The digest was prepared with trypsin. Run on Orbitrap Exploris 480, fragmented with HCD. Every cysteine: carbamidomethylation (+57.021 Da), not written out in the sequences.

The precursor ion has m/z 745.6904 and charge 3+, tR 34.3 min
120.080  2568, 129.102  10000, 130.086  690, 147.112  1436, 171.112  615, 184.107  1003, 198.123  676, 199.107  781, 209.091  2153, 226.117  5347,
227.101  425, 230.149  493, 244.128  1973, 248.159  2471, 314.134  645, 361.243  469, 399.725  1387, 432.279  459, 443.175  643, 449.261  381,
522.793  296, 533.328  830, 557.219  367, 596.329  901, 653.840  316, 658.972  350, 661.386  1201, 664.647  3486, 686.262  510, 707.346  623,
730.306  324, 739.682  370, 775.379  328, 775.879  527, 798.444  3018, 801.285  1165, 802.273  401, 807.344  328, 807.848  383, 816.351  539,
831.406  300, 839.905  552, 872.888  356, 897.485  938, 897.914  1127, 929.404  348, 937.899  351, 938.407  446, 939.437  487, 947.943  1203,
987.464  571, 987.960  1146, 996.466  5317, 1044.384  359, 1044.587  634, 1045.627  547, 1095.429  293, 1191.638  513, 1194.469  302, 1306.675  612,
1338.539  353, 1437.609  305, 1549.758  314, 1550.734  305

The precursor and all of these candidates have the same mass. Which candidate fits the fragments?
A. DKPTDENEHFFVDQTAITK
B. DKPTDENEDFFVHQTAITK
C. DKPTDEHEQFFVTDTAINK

Option: B; peptide: DKPTDENEDFFVHQTAITK.

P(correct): 99%
Peak annotations:
- 129.10: y1-H2O
- 226.12: b2-H2O
- 996.47: y17²⁺
- 664.65: y17³⁺
- 798.44: y7
- 120.08: imm F
- 248.16: y2
- 244.13: b2
- 147.11: y1
- 399.73: y7²⁺
- 947.94: y16²⁺
- 661.39: y6
- 987.96: y17-NH3²⁺
- 596.33: y10²⁺
- 533.33: y5
- 199.11: PT internal
- 130.09: y1-NH3
- 314.13: PTD internal
- 443.18: PTDE internal
- 1044.59: y9
- 707.35: y18³⁺
- 171.11: PT-CO internal
- 1306.68: y11
- 987.46: y17-H2O²⁺
- 839.91: y14²⁺
- 775.88: y13²⁺ 13C
- 1191.64: y10
- 686.26: PTDENE internal
- 230.15: y2-H2O
- 361.24: y3
- 432.28: y4
- 938.41: b16²⁺ 13C
- 227.10: b2-NH3
- 449.26: y8²⁺
- 739.68: parent-H2O³⁺
- 557.22: PTDEN internal
- 1338.54: b11
- 937.90: b16²⁺
- 929.40: b16-NH3²⁺
- 775.38: y13²⁺
- 653.84: y11²⁺
- 1549.76: y13
- 1437.61: b12
- 522.79: y9²⁺